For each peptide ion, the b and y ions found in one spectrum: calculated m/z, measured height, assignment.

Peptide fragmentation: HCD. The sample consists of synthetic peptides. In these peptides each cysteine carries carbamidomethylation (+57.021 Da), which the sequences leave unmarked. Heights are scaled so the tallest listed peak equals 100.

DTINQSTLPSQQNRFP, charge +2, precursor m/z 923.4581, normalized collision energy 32
116.071	2	y1
217.082	7	b2
263.139	2	y2
330.166	3	b3
419.240	4	y3
444.209	6	b4
487.246	3	y8++
533.283	6	y4
572.267	8	b5
659.299	3	b6
661.342	6	y5
760.347	1	b7
789.400	3	y6
792.392	1	b14++
873.431	1	b8
876.432	6	y7
973.485	100	y8
1086.569	16	y9
1187.617	11	y10
1274.649	14	y11
1402.707	3	y12
1516.750	2	y13

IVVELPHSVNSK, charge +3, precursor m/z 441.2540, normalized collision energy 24
147.113	1	y1
213.160	27	b2
234.145	2	y2
312.228	1	b3
336.177	8	y6++
348.188	2	y3
384.704	30	y7++
441.246	21	y8++
447.256	2	y4
505.767	15	y9++
534.288	7	y5
555.301	100	y10++
604.835	25	y11++
671.347	5	y6
768.400	41	y7
881.484	6	y8
1010.527	5	y9
1109.595	1	y10

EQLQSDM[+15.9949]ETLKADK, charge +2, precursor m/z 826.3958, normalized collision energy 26
147.113	23	y1
258.108	93	b2
262.140	32	y2
333.177	68	y3
371.193	29	b3
461.272	35	y4
499.251	15	b4
574.356	19	y5
641.303	20	y11++
675.404	17	y6
697.845	91	y12++
701.310	6	b6
761.875	18	y13++
804.446	4	y7
951.482	35	y8
1066.509	31	y9
1153.541	100	y10
1191.520	5	b10
1281.599	41	y11
1390.652	6	b12
1394.683	27	y12
1505.679	4	b13

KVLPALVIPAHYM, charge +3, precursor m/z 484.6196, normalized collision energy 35
150.058	7	y1
228.171	1	b2
309.639	29	y5++
311.718	2	b6++
313.122	10	y2
341.255	13	b3
361.252	1	b7++
366.181	3	y6++
438.307	2	b4
450.181	46	y3
509.345	47	b5
521.218	12	y4
556.302	1	y10++
618.270	100	y5
622.429	92	b6
721.497	68	b7
731.354	20	y6
830.423	2	y7
834.581	2	b8

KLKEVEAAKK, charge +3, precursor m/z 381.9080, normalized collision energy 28
147.113	52	y1
209.145	29	y4++
242.186	35	b2
275.208	33	y2
417.282	100	y4
451.769	30	y8++
508.311	60	y9++
546.325	63	y5
774.436	41	y7

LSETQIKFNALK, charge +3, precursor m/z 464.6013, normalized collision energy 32
147.113	35	y1
201.123	16	b2
260.197	12	y2
331.234	2	y3
360.724	1	y6++
445.277	4	y4
474.263	1	b8++
481.295	3	y8++
531.285	3	b9++
531.819	32	y9++
559.272	5	b5
592.345	13	y5
596.340	22	y10++
639.856	100	y11++
672.356	2	b6
720.440	16	y6
833.524	12	y7
961.583	4	y8
1062.631	5	y9
1132.600	3	b10

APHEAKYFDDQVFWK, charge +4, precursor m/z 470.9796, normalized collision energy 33
147.113	36	y1
169.097	10	b2
218.103	1	b4++
240.634	10	y3++
253.622	1	b5++
290.168	3	y4++
306.156	44	b3
317.669	1	b6++
333.192	65	y2
353.835	1	b9+++
392.177	4	b10+++
399.201	2	b7++
435.199	11	b4
472.735	7	b8++
480.261	100	y3
506.236	7	b5
530.248	15	b9++
542.759	1	y8++
571.607	1	y13+++
579.329	25	y4
587.762	18	b10++
651.791	5	b11++
707.388	1	y5
788.378	1	y12++
797.394	3	b7
822.414	1	y6
944.462	2	b8
1059.489	2	b9
1174.516	1	b10

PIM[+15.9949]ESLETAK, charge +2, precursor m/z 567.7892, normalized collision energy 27
147.113	15	y1
211.144	58	b2
218.150	10	y2
319.198	18	y3
358.180	31	b3
448.240	8	y4
462.721	11	y8++
487.222	9	b4
519.263	29	y9++
561.324	8	y5
574.254	5	b5
648.356	20	y6
687.338	2	b6
777.399	39	y7
816.381	7	b7
917.428	2	b8
924.434	100	y8
988.466	1	b9
1037.518	17	y9

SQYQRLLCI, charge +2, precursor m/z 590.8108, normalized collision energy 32
132.102	24	y1
216.098	63	b2
292.133	47	y2
663.321	26	b5
674.402	13	y5
776.405	20	b6
802.460	37	y6
889.489	58	b7
965.524	100	y7

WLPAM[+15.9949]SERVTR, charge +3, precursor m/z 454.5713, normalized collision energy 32
175.119	9	y1
266.172	2	y4++
276.167	1	y2
300.171	6	b2
330.693	1	y5++
374.209	4	y6++
375.235	2	y3
447.727	4	y7++
483.245	13	y8++
531.336	2	y4
531.772	100	y9++
588.314	9	y10++
660.379	1	y5
747.411	1	y6
894.446	1	y7

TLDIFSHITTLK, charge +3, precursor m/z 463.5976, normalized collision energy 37
147.113	97	y1
215.139	60	b2
260.197	44	y2
330.166	21	b3
356.721	58	y6++
361.245	29	y3
400.237	45	y7++
443.250	2	b4
462.292	100	y4
473.771	44	y8++
530.313	9	y9++
575.376	66	y5
587.827	12	y10++
590.318	1	b5
712.435	41	y6
799.467	73	y7
814.409	8	b7
927.493	1	b8
946.536	52	y8
1028.541	2	b9
1059.620	2	y9
1174.647	2	y10

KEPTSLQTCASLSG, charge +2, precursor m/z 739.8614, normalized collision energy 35
163.071	100	y2
258.145	40	b2
276.155	8	y3
392.714	18	b7++
443.237	16	b8++
456.245	13	b4
543.277	17	b5
656.361	30	b6
784.420	38	b7
885.468	18	b8
1045.498	12	b9
1116.535	15	b10
1203.567	22	b11